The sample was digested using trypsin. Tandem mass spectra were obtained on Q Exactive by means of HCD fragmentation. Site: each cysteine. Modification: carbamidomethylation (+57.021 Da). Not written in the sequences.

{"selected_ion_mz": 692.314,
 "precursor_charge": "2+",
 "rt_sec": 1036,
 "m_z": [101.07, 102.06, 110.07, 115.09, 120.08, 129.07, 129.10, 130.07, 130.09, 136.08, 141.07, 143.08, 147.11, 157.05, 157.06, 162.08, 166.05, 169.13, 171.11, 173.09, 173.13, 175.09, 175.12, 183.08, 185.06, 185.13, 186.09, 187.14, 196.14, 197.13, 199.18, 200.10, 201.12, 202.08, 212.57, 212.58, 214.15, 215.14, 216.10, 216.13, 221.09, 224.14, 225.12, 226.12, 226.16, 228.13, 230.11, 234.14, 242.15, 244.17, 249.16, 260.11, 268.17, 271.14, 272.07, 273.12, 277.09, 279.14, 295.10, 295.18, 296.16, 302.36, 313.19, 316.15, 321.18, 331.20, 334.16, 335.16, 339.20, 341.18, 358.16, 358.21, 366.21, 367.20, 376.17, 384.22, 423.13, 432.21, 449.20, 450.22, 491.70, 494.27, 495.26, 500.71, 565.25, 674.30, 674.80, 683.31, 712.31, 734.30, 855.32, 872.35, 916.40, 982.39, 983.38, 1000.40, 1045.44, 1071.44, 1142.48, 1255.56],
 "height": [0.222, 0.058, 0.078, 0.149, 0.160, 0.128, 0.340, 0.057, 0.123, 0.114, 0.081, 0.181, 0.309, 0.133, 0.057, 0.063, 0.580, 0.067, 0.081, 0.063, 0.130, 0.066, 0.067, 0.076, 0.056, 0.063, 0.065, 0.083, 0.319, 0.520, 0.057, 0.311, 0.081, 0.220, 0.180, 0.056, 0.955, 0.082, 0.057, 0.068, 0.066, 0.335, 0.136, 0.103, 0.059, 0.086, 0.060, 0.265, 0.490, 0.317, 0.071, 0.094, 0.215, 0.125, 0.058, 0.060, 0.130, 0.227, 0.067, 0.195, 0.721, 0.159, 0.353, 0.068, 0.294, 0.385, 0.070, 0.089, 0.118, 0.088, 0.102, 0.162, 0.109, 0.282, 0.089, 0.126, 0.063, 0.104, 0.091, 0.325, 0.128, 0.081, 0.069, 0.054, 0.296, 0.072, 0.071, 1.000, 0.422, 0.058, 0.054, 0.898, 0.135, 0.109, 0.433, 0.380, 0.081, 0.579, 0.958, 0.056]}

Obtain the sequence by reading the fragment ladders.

The precursor ion at m/z 692.314 carries charge 2+, so its neutral mass is 1382.613 Da.

Start at 19.018 (water plus a proton) and follow the y series from the C-terminus:
y1 147.11: +128.09 = K
y2 234.14: +87.03 = S
y3 321.18: +87.04 = S
y4 450.22: +129.04 = E
y5 565.25: +115.03 = D
y6 712.31: +147.06 = F
y7 872.35: +160.04 = C(+57.02)
y8 1000.40: +128.05 = Q
y9 1071.44: +71.04 = A
y10 1142.48: +71.04 = A
y11 1255.56: +113.08 = L/I
Intact peptide (MH+) less the final y ion: 128.06 = Q

Take a proton (1.007) as the start and read the b series from the N-terminus:
b2 242.15: +241.14 = a gap (could be L/I + Q, in either order)
b3 313.19: +71.04 = A
b4 384.22: +71.03 = A

The match is the peptide QLAAQCFDESSK. Its calculated mass is 1382.614 Da. The ladders do not distinguish L from I.

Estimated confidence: confident, 99%
Annotated peaks: a1 at 101.07, E immonium at 102.06, internal AA-28 at 115.09, F immonium at 120.08, y1-18 at 129.10, y1-17 at 130.09, internal AA at 143.08, y1 at 147.11, internal LA at 185.13, internal AQ at 200.10, a2 at 214.15, y2-18 at 216.13, b2-18 at 224.14, b2-17 at 225.12, y2 at 234.14, b2 at 242.15, internal AAQ at 271.14, b3-18 at 295.18, b3-17 at 296.16, b3 at 313.19, y3 at 321.18, b4-18 at 366.21, b4-17 at 367.20, b4 at 384.22, internal CFD at 423.13, y4-18 at 432.21, y4 at 450.22, y8-18^2 at 491.70, b5-18 at 494.27, b5-17 at 495.26, y8^2 at 500.71, y5 at 565.25, precursor-18^2 at 683.31, y6 at 712.31, y7-17 at 855.32, y7 at 872.35, b8-18 at 916.40, y8-18 at 982.39, y8-17 at 983.38, y8 at 1000.40, b9-18 at 1045.44, y9 at 1071.44, y10 at 1142.48, y11 at 1255.56